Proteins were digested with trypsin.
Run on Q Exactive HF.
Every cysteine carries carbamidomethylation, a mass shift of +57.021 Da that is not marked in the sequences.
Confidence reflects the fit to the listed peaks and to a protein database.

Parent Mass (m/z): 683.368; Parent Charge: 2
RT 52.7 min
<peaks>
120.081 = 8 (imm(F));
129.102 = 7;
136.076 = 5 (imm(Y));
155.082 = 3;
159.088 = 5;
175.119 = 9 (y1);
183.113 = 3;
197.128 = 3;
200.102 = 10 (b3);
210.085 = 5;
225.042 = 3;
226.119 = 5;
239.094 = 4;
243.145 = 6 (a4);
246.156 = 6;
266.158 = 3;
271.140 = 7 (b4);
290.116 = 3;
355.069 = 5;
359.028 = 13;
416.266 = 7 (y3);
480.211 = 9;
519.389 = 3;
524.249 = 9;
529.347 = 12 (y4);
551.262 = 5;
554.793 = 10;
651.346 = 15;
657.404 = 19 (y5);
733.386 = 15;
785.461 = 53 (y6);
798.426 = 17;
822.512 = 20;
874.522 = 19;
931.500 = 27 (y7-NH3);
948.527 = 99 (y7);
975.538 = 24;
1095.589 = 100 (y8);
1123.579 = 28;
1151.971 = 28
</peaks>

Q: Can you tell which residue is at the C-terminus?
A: Residue: arginine (R).

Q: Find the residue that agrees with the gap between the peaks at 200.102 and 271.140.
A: Gap 71.038: alanine (A), residue mass 71.037.

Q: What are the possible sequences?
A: AAGAFYQQLLQR
Probability: 99%